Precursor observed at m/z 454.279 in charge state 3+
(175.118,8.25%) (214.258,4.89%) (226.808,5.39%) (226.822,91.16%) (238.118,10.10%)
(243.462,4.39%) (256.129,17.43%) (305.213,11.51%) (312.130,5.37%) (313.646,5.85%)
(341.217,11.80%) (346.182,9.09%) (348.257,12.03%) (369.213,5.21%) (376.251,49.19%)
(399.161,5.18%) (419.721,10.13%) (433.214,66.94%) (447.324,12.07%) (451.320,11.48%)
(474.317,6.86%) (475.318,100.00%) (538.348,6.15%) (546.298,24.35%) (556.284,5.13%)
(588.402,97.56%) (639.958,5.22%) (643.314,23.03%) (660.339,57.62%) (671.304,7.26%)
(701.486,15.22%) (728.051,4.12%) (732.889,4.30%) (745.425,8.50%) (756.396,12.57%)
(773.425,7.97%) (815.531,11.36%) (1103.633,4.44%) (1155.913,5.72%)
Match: (+304.21)-AVLLNLSNGR, 99%
Formula: C53[13C]7H106N16[15N]2O17
Matched intensity: 69%
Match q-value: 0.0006
Observed mass: 1359.815 Da
Residues whose order the peaks leave open: N8-G9
Interpreted peaks: 175.12 = y1, 346.18 = y3, 433.21 = y4, 546.30 = y5, 660.34 = y6, 773.43 = y7, 376.25 = b1, 475.32 = b2, 588.40 = b3, 701.49 = b4, 815.53 = b5, 643.31 = y6-NH3, 756.40 = y7-NH3, 348.26 = a1, 447.32 = a2, 341.22 = internal LLN, 305.21 = intact tag

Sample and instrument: The sample originates from Bdellovibrio bacteriovorus HD100. The sample: strain: HD100 and K-12 MG1655; material: cell pellet; genotype: wild type; medium: Ca/HEPES buffer. The proteins underwent trypsin digestion. Measured on Orbitrap Fusion Lumos.